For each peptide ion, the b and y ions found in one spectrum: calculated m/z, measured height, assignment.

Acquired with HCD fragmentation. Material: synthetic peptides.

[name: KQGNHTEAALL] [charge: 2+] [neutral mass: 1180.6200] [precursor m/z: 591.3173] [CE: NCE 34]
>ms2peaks
132.102 [13] [y1] 245.186 [23] [y2] 257.161 [2] [b2] 283.146 [2] [b5++] 333.670 [8] [b6++]
398.191 [27] [b7++] 433.709 [83] [b8++] 469.228 [100] [b9++] 525.770 [19] [b10++] 565.284 [7] [b5]
666.332 [3] [b6] 795.374 [5] [b7] 866.411 [7] [b8] 925.474 [1] [y9] 937.449 [34] [b9]
1050.533 [6] [b10]

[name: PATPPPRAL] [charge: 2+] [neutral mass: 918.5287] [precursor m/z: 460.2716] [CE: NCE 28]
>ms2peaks
132.102 [2] [y1] 169.097 [39] [b2] 203.139 [2] [y2] 270.145 [33] [b3] 277.176 [6] [y5++]
325.703 [41] [y6++] 376.227 [8] [y7++] 394.724 [2] [b8++] 456.293 [7] [y4] 553.346 [41] [y5]
650.398 [100] [y6] 717.404 [2] [b7] 751.446 [31] [y7] 788.441 [1] [b8] 822.483 [16] [y8]

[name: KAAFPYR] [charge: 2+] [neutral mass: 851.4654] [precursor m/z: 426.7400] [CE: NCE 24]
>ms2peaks
175.119 [6] [y1] 200.139 [9] [b2] 271.176 [4] [b3] 435.235 [32] [y3] 582.303 [21] [y4]
653.341 [76] [y5] 678.361 [2] [b6] 724.378 [100] [y6]

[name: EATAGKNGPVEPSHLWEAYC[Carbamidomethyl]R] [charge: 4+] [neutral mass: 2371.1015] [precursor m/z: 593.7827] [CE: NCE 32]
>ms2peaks
175.119 [12] [y1] 201.087 [19] [b2] 285.129 [5] [y4++] 302.135 [2] [b3] 335.150 [8] [y2]
498.213 [17] [y3] 548.593 [10] [y13+++] 567.761 [30] [y8++] 569.250 [43] [y4] 611.277 [14] [y9++]
648.312 [8] [y16+++] 659.803 [100] [y10++] 667.320 [45] [y17+++] 688.334 [3] [b14++] 690.999 [28] [y18+++]
698.293 [55] [y5] 724.325 [23] [y11++] 724.681 [19] [y19+++] 729.353 [4] [b8] 748.360 [5] [y20+++]
773.859 [19] [y12++] 822.385 [26] [y13++] 850.896 [22] [y14++] 884.372 [98] [y6] 907.918 [31] [y15++]
997.456 [41] [y7] 1000.476 [4] [y17++] 1134.515 [6] [y8] 1221.547 [5] [y9] 1318.600 [15] [y10]
1447.642 [3] [y11]